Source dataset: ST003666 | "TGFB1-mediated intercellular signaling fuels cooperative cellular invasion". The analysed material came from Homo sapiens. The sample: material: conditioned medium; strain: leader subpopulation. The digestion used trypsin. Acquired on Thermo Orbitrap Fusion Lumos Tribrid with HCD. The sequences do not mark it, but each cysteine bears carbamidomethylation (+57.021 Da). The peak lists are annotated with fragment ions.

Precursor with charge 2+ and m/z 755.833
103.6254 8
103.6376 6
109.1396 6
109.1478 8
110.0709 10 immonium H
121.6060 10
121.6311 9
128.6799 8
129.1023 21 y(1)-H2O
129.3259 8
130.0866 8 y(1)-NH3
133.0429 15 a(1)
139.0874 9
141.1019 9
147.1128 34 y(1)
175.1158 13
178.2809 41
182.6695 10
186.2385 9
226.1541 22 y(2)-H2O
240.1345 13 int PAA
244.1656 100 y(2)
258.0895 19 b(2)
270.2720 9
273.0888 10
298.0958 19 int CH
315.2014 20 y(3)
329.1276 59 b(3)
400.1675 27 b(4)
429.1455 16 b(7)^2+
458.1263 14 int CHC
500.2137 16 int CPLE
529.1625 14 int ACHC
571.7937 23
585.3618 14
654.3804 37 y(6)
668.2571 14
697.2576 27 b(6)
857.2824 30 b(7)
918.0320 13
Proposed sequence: CPAACHCPLEAPK (confident, 99%)
Elemental formula: C62H99N19O19S3
Monoisotopic mass: 1509.6527 Da
Share of listed intensity explained: 69%
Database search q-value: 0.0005
From protein: CCN family member 1 (CCN1, O00622)
Protein positions: 26-38
Neutral mass: 1509.651 Da
Specificity: one end was not made by the enzyme
Residues the ladder does not order: C1-P2, C5-H6, P8-E10